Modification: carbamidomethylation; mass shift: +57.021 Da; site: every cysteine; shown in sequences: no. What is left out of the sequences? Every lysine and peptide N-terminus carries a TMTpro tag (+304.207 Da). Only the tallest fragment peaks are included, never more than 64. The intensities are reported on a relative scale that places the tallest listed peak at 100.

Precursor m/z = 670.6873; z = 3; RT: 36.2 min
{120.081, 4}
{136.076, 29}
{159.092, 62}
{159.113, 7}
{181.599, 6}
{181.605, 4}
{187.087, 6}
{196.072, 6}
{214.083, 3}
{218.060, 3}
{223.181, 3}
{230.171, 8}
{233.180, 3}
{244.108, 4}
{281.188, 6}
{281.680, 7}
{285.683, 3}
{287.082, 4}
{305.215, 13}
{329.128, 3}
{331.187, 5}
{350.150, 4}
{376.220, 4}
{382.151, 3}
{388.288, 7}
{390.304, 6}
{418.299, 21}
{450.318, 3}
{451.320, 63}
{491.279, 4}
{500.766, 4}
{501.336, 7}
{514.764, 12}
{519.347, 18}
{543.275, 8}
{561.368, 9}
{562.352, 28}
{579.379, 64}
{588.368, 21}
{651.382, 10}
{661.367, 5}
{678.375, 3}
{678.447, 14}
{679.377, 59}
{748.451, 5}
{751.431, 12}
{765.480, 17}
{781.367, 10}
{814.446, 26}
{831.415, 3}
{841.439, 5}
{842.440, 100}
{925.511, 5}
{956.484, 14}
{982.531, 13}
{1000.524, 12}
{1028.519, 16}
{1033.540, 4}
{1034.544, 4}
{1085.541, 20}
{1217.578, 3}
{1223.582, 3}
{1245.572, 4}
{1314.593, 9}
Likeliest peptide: LTCYWGCSVQK
Estimated probability: 0.99
Calculated monoisotopic mass: 2009.0360 Da
Cleavages seen: 10 of 10
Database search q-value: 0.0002
From protein: Cell growth regulator with RING finger domain protein 1 (Cgrrf1, Q8BMJ7)
Protein positions: 96-106
Protein's organism: Mus musculus
Annotated peaks: {"136.076": "Y immonium", "159.092": "W immonium", "218.060": "int. GC", "244.108": "int. WG", "281.680": "y2-NH3++", "305.215": "whole tag", "350.150": "int. YW", "390.304": "a1", "418.299": "b1", "451.320": "y1", "501.336": "b2-H2O", "519.347": "b2", "561.368": "y2-H2O", "562.352": "y2-NH3", "579.379": "y2", "651.382": "a3", "661.367": "b3-H2O", "678.447": "y3", "679.377": "b3", "748.451": "y4-NH3", "765.480": "y4", "814.446": "a4", "842.440": "b4", "925.511": "y5", "982.531": "y6", "1000.524": "a5", "1028.519": "b5", "1085.541": "b6", "1217.578": "a7", "1245.572": "b7", "1314.593": "b8-H2O"}

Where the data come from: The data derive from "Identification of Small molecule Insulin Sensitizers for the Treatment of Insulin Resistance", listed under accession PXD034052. The sample was sourced from Mus musculus. The sample: multiplex: pooled TMTpro-16plex channels of mixed experimental conditions. Protease used: trypsin. Fragmentation: HCD; instrument: Orbitrap Eclipse.